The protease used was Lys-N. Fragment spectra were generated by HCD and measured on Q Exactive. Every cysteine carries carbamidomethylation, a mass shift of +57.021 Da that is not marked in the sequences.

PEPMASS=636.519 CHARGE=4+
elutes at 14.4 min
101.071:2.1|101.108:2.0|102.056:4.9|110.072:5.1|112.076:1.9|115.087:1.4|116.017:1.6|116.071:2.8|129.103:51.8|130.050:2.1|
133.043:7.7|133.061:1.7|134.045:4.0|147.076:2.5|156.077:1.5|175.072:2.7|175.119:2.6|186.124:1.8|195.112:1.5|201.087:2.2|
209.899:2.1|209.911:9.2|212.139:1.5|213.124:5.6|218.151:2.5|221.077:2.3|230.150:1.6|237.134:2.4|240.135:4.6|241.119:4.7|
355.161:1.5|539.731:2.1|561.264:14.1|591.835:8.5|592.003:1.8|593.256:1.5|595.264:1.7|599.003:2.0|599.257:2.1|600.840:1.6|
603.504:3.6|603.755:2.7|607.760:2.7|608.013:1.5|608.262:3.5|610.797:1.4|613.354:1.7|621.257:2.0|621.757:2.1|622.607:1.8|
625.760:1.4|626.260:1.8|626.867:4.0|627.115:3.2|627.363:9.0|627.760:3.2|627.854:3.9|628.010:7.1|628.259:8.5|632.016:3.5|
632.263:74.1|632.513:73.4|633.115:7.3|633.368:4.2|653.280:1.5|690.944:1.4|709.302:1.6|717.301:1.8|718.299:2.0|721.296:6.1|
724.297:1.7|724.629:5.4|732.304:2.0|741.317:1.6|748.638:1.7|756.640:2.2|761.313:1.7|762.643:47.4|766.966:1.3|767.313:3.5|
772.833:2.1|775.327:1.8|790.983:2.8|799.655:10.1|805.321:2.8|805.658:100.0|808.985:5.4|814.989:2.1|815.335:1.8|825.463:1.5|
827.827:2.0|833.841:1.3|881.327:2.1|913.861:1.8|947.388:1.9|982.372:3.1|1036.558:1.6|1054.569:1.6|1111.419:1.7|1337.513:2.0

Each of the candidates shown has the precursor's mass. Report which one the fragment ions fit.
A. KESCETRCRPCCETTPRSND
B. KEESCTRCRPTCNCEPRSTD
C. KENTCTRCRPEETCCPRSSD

KENTCTRCRPEETCCPRSSD (C). The number of matched b and y ions is 3 for A, 4 for B and 13 for C.

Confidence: 0.99
Ion assignments:
mz,ion
101.11,a1+
102.06,imm(E)
133.04,imm(C(cam))
134.05,y1+
147.08,int SS-CO
175.07,int SS
221.08,y2+
230.15,a2+
240.14,b2-H2O+
241.12,b2-NH3+
355.16,b3-NH3+
561.26,y5+
595.26,b9-NH3++
608.26,b14+++
632.02,precursor-H2O++++
632.26,precursor-NH3++++
632.51,precursor-NH3++++ iso1
690.94,y16+++
721.30,y6+
724.63,y17+++
762.64,y18+++
772.83,b12-NH3++
805.66,y19+++
881.33,y7+
947.39,y15-NH3++
982.37,y8+
1111.42,y9+
1337.51,y11+